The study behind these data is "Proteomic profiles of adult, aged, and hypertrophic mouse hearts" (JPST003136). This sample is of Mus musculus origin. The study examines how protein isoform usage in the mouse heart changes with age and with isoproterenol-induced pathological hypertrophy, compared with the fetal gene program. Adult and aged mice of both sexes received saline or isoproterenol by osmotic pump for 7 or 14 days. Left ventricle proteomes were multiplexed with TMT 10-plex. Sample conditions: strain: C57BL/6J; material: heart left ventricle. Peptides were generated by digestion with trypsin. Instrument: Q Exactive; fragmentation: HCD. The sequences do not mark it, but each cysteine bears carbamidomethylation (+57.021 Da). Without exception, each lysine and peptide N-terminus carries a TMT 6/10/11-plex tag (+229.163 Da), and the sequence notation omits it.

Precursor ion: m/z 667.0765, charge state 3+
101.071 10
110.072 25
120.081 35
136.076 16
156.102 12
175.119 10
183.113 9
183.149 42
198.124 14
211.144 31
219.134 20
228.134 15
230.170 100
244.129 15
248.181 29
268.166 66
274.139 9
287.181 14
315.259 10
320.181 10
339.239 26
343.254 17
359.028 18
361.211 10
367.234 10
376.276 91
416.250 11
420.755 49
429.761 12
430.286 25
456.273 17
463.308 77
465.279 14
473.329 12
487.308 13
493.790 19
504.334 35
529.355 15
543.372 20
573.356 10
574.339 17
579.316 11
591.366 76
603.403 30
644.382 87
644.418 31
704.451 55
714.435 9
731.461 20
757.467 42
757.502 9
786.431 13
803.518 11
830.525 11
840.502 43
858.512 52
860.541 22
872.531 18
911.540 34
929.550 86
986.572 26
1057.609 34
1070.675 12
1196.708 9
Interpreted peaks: {"y1": 376.276, "y2": 463.308, "y3": 591.366, "y4": 704.451, "y5": 803.518, "y6": 860.541, "y8": 1070.675, "b1": 343.254, "b2": 430.286, "b3": 529.355, "b4": 644.382, "b5": 757.467, "b6": 858.512, "b7": 929.550, "b10": 1196.708, "y3-H2O": 573.356, "y3-NH3": 574.339, "y3-H2O++": 287.181, "b6-H2O": 840.502, "b7-H2O": 911.540, "a1": 315.259, "internal PL-CO": 183.149, "internal PL": 211.144, "internal PLG": 268.166, "internal PLGV": 367.234, "imm(Q)": 101.071, "intact tag": 230.170}
Peptide: LSVDLTAPLGVLQSK
Chance of being right: 0.99
Modified residues: only the fixed ones; Monoisotopic mass: 1998.2131 Da; Precursor error: -2.7 ppm; Matched intensity: 61%; Bond coverage: 13 of 14; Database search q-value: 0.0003; Order not shown by the fragments: P8-L9